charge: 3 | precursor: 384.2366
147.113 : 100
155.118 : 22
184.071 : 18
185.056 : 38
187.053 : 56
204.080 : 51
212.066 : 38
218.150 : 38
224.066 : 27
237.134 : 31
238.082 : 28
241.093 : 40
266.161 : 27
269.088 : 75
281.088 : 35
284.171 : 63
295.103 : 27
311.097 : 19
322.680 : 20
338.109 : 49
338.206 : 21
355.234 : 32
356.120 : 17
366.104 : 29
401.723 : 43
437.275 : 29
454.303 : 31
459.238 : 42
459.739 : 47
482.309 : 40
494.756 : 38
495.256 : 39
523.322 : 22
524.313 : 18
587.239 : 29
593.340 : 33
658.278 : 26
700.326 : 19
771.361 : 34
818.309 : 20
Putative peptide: (+26.02)-KLSVSQVVHK, high, 90%
Mods: an acetaldehyde adduct on the N-terminus; Precursor error: +0.8 ppm; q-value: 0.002; Protein: Serine protease inhibitor A3K (Serpina3k, P07759); Position in protein: 351-360; Order taken from the database: L2-S3, S5-Q6
Assignments: 147.113 -> y1 | 155.118 -> b1 | 266.161 -> y2-H2O | 284.171 -> y2 | 338.206 -> b3-NH3 | 355.234 -> b3 | 437.275 -> b4-NH3 | 454.303 -> b4 | 482.309 -> y4 | 523.322 -> b5-H2O | 524.313 -> b5-NH3 | 593.340 -> y5-NH3

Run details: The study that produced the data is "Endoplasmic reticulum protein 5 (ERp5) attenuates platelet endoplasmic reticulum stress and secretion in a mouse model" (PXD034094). Material from Mus musculus was analysed. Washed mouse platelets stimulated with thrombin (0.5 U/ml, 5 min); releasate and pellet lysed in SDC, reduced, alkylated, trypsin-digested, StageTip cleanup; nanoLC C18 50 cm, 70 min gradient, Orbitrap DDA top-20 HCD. Experimental condition: genotype: wild type; material: platelet releasate; treatment: thrombin 0.5 U/ml; time: 5 min; sex: male. Proteins were digested with trypsin. The fragmentation method was HCD, and the measurements were made on Q Exactive HF.